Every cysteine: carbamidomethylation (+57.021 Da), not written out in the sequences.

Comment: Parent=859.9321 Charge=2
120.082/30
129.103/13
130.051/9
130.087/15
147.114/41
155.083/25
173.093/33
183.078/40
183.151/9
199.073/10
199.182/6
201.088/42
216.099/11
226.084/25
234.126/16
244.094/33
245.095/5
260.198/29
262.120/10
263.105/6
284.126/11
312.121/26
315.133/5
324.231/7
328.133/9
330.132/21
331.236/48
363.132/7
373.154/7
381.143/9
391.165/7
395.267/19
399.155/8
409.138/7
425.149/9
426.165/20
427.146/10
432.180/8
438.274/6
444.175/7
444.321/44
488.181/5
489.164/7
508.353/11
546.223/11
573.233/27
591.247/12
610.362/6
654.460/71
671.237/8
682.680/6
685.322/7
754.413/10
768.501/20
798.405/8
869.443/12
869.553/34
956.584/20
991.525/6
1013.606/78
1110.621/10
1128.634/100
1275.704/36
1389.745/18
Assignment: EAENFDGSTNPILAIK [99%]
Modifications: none; Elemental formula: C75H119N19O27; Calculated mass: 1717.8523 Da; Mass error: -1.5 ppm; Bond coverage: 13 of 15; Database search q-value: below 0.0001; Protein: Replication protein A subunit (LOC113498438, A0A7E5W1Q7); Protein's organism: Trichoplusia ni; Residues whose order the peaks leave open: E1-A2, P11-I12
Identified fragments: y(1) +K at 147.11, y(2) +I at 260.20, y(3) +A at 331.24, y(4) +L at 444.32, y(6) +PI at 654.46, y(7) +N at 768.50, y(8) +T at 869.55, y(9) +S at 956.58, y(10) +G at 1013.61, y(11) +D at 1128.63, y(12) +F at 1275.70, y(13) +N at 1389.75, b(2) +EA at 201.09, b(3) +E at 330.13, b(4) +N at 444.18, b(5) +F at 591.25, y(1)-H2O at 129.10, y(1)-NH3 at 130.09, y(11)-H2O at 1110.62, b(2)-H2O at 183.08, b(3)-H2O at 312.12, b(4)-H2O at 426.17, b(4)-NH3 at 427.15, b(5)-H2O at 573.23, a(2) at 173.09, int. TN at 216.10, int. EN-H2O at 226.08, int. NF-CO at 234.13, int. EN at 244.09, int. NF at 262.12, int. FD at 263.11, int. AEN at 315.13, int. PIL at 324.23, int. ENF-H2O at 373.15, int. ENF at 391.17, int. PILA at 395.27, int. NPIL at 438.27, int. PILAI at 508.35, immonium F at 120.08

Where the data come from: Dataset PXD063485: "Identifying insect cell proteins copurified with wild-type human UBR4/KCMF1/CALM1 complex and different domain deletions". Sampled organism(s): Trichoplusia ni. Complexes overexpressed in High Five cells, purified by HisTrap and size-exclusion chromatography; in-solution urea denaturation, DTT/IAA, digestion with trypsin, LysC or AspN (semi-specific N-terminal search); Orbitrap Exploris 480. Recorded for this sample: strain: High Five cells; material: purified recombinant human UBR4/KCMF1/CALM1 complex with copurified insect proteins; extract: HisTrap affinity and size-exclusion purification. Digestion was done with trypsin. MS instrument: Orbitrap Exploris 480 | fragmentation: HCD.